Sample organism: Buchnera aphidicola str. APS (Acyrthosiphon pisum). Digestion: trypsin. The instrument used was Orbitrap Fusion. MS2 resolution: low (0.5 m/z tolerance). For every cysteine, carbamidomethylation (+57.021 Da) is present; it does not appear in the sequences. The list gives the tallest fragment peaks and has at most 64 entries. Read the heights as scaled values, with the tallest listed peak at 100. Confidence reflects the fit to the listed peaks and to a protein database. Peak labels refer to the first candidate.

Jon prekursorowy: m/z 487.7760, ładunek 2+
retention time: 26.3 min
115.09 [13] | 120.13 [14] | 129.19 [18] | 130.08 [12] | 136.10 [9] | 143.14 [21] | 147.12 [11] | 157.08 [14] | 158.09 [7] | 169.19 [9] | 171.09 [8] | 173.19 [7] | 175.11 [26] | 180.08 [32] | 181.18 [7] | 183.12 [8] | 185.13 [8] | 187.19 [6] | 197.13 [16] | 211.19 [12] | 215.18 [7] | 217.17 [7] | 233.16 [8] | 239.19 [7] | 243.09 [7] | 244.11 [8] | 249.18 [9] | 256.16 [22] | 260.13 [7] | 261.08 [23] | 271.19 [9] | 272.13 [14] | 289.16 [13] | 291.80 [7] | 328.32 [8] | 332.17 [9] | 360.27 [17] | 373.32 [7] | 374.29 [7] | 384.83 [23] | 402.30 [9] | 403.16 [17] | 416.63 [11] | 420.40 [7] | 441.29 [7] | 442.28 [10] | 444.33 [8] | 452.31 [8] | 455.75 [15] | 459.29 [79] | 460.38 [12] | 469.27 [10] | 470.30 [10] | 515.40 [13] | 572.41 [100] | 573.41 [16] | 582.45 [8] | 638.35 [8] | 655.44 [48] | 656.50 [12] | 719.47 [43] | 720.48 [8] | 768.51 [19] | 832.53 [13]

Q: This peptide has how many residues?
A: Peptide length = 9 residues.

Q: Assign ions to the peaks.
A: {"y1 +R": 175.11, "y2 +N": 289.16, "y3 +I": 402.30, "y4 +G": 459.29, "y5 +L": 572.41, "y6 +M[Oxidation]": 719.47, "y6++": 360.27, "y7 +L": 832.53, "y8++ +A": 452.31, "b2 +AA": 143.14, "b3 +L": 256.16, "b4 +M[Oxidation]": 403.16, "y1-H2O": 157.08, "y2-H2O": 271.19, "y2-NH3": 272.13, "y4-H2O": 441.29, "y4-NH3": 442.28, "b3-NH3": 239.19, "a2": 115.09, "y4 isotope": 460.38, "y6 isotope": 720.48}

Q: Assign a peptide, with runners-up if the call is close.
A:
1. AALM[Oxidation]LGINR (confident, 99%)

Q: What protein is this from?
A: DNA-binding protein Fis (fis, P57480), residues 77 to 85.

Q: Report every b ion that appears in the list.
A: b2, b3 and b4.

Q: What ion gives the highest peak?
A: Identity of m/z 572.41: y5 - the last 5 residues (LGINR), charge 1+.